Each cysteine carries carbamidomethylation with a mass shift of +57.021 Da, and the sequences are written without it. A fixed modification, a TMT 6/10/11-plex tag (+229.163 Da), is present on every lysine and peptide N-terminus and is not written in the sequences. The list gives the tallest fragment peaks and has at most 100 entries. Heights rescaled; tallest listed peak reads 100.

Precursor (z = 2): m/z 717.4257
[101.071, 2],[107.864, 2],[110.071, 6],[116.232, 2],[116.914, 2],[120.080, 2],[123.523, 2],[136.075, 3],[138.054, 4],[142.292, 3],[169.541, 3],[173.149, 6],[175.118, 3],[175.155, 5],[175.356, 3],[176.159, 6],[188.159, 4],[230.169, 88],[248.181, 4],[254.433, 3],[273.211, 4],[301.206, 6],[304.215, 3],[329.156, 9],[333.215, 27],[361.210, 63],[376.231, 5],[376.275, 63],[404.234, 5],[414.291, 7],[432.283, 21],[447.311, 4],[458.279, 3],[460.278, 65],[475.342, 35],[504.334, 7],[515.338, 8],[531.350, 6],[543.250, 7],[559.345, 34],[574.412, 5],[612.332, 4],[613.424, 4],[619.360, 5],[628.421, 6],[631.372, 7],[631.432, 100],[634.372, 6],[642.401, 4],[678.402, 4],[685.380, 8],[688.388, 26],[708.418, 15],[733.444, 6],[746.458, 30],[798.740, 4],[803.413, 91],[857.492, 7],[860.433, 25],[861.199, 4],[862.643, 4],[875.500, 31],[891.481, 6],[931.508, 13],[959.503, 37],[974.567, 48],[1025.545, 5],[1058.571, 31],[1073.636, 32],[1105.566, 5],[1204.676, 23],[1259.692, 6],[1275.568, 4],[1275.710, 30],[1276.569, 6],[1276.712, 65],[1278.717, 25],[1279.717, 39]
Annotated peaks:
| m/z | ion |
|---|---|
| 376.28 | y1 |
| 475.34 | y2 |
| 574.41 | y3 |
| 631.43 | y4 |
| 746.46 | y5 |
| 875.50 | y6 |
| 974.57 | y7 |
| 1073.64 | y8 |
| 361.21 | b1 |
| 460.28 | b2 |
| 559.35 | b3 |
| 688.39 | b4 |
| 803.41 | b5 |
| 860.43 | b6 |
| 959.50 | b7 |
| 1058.57 | b8 |
| 613.42 | y4-H2O |
| 857.49 | y6-H2O |
| 333.22 | a1 |
| 432.28 | a2 |
| 531.35 | a3 |
| 931.51 | a7 |
| 708.42 | parent-H2O^2 |
| 230.17 | tag ion |
Rank 1: MVVEDGVVK
How sure: 99%
Calculated mass: 1432.8365 Da
Share of listed intensity explained: 69%
Bonds covered: 8 of 8
Protein's organism: Felis catus
Observed mass: 1432.837 Da
Cleavage: one end was not made by the enzyme
Residues the ladder does not order: none

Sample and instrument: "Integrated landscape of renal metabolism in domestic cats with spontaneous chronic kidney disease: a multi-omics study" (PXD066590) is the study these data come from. Source organism: Felis catus. Recorded for this sample: material: kidney cortex. The digesting enzyme was trypsin. The spectra were recorded on Orbitrap Fusion Lumos.